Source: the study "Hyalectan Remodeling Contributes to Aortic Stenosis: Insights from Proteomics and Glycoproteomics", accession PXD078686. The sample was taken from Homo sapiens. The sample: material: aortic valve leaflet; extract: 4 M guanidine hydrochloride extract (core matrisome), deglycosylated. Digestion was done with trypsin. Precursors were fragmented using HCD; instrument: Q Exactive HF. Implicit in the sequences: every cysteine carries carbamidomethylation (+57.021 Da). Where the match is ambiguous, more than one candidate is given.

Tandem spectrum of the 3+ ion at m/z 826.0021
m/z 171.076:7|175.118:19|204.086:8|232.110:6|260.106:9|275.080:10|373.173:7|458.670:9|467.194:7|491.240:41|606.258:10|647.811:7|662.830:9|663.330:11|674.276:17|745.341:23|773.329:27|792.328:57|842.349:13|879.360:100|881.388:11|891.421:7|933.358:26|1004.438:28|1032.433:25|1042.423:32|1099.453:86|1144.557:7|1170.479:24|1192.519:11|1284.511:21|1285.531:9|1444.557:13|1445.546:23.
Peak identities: 175.118: y1 +R, 491.240: y4 +CGV, 606.258: y5 +D, 792.328: y7 +GE, 879.360: y8 +S, 1042.423: y9 +Y, 1099.453: y10 +G, 1170.479: y11 +A, 1284.511: y12 +N, 1444.557: y13 +C, 674.276: b6, 773.329: b7 +V, 933.358: b8 +C, 467.194: b8^2, 1032.433: b9 +V, 458.670: b8-NH3^2, 745.341: a7, 1004.438: a9, 232.110: internal VC-CO, 260.106: internal VC, 275.080: internal CN
Proposed peptide: GRCENGVCVCNAGYSGEDCGVR (prob. 99%)
Modifications: only the fixed ones
Elemental formula: C94H150N34O37S4
Calculated mass: 2474.9784 Da
Mass error: +2.5 ppm
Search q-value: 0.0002
Source protein: Tenascin-X (TNXB, P22105)
Location: 443-464
Species: Homo sapiens